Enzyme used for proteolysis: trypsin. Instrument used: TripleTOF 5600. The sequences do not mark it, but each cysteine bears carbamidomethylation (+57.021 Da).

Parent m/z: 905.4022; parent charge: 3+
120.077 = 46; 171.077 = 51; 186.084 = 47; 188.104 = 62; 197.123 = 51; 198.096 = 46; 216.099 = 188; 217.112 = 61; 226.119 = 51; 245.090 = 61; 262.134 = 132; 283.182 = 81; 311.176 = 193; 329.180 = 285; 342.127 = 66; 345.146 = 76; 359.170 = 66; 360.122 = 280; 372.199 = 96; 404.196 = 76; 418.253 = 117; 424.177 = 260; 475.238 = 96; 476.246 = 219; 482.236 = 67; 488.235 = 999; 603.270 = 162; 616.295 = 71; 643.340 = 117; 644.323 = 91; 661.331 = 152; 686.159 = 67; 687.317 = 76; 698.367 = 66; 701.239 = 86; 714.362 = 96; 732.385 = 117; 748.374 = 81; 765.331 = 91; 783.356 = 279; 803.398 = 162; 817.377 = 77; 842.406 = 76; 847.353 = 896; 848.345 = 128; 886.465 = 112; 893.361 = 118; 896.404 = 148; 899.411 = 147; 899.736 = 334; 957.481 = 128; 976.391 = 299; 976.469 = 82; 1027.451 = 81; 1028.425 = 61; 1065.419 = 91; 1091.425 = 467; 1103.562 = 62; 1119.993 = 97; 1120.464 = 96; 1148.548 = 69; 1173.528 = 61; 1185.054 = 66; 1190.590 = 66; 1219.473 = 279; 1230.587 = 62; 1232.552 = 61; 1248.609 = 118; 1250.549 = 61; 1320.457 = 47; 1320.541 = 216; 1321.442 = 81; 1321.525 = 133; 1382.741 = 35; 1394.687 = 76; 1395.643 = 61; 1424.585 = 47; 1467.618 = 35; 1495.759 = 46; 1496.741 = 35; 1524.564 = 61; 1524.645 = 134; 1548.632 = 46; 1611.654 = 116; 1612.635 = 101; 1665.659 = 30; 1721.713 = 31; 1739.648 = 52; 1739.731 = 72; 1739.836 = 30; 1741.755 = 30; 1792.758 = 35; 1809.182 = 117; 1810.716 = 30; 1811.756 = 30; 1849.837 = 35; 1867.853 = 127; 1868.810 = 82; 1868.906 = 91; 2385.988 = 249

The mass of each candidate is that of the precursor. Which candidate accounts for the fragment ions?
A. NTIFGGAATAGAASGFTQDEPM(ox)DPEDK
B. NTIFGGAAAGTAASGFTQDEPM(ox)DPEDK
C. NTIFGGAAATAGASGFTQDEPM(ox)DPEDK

Final answer: C, NTIFGGAAATAGASGFTQDEPM(ox)DPEDK. b and y ions with a match: 23 for A, 23 for B and 25 for C.

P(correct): 99%
Ion assignments:
* 488.24 = y4
* 603.27 = y5
* 847.35 = y7
* 424.18 = y7^2
* 976.39 = y8
* 1091.43 = y9
* 1219.47 = y10
* 1320.54 = y11
* 1467.62 = y12
* 1524.65 = y13
* 1611.65 = y14
* 1739.73 = y16
* 1810.72 = y17
* 1027.45 = y20^2
* 1119.99 = y23^2
* 2385.99 = y24
* 216.10 = b2
* 329.18 = b3
* 476.25 = b4
* 661.33 = b7
* 803.40 = b9
* 1103.56 = b13
* 1190.59 = b14
* 1394.69 = b16
* 1867.85 = b20
* 783.36 = y7-CH4SO
* 1665.66 = y15-NH3
* 1721.71 = y16-H2O
* 1792.76 = y17-H2O
* 311.18 = b3-H2O
* 714.36 = b8-H2O
* 957.48 = b11-H2O
* 1230.59 = b15-NH3
* 1849.84 = b20-H2O
* 188.10 = a2
* 899.41 = prec-H2O^3
* 899.74 = prec-NH3^3
* 360.12 = internal PM(ox)D